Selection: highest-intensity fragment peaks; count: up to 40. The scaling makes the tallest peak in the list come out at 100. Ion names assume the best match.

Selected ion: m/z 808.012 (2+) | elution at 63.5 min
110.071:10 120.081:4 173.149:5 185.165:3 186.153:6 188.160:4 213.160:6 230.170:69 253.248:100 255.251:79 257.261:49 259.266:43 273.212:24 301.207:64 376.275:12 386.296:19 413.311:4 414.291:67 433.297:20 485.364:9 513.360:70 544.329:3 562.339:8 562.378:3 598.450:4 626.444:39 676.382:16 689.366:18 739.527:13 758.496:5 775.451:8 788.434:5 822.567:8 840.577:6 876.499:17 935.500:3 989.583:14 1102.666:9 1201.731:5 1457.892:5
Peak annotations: no ion series assigned
ID: not identified
Observed mass: 1614.009 Da

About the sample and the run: Derived from Lathyrus oleraceus subsp. oleraceus. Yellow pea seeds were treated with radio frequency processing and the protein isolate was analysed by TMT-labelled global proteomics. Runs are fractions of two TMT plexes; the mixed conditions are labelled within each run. Experimental condition: material: seed protein isolate. Enzymatic digestion was performed using trypsin. Instrument of acquisition: Q Exactive.